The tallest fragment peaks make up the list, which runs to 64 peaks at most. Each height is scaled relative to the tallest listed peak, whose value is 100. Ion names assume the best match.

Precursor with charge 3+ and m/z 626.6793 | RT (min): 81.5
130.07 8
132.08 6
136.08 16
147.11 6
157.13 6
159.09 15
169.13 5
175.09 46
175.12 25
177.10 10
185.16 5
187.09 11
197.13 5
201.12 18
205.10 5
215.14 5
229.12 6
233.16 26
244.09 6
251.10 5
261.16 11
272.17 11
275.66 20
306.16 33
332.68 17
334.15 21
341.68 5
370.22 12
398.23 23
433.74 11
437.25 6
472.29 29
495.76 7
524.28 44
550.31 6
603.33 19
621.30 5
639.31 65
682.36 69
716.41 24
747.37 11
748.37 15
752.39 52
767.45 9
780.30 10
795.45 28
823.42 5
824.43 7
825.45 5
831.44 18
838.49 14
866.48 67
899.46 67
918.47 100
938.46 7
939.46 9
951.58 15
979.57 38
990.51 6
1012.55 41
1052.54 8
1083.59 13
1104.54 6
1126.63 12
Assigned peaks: 175.12 y1 +R; 437.25 y3 +YV; 524.28 y4 +S; 639.31 y5 +D; 752.39 y6 +I; 899.46 y7 +F; 1012.55 y8 +L; 1083.59 y9 +A; 370.22 b3 +RVN; 682.36 b6 +PTN; 341.68 b6 2+; 795.45 b7 +L; 398.23 b7 2+; 866.48 b8 +A; 433.74 b8 2+; 979.57 b9 +L; 1126.63 b10 +F; 621.30 y5-H2O; 177.10 b3-NH3 2+; 550.31 b5-H2O; 275.66 b5-H2O 2+; 332.68 b6-H2O 2+; 767.45 a7; 838.49 a8; 951.58 a9; 201.12 int(ID-CO); 229.12 int(ID); 233.16 int(LF-CO); 251.10 int(SY); 261.16 int(LF); 136.08 imm(Y)
ID: RVNPTNLALFIDSYVR
Estimated confidence: 99%
Next best: none
Elemental formula: C85H136N24O24 | Matched intensity: 61%

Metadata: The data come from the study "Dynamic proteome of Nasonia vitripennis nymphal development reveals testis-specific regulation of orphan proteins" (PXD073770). The sample is from Nasonia vitripennis. The proteins underwent trypsin digestion. The experiment used Q Exactive HF as its mass spectrometer.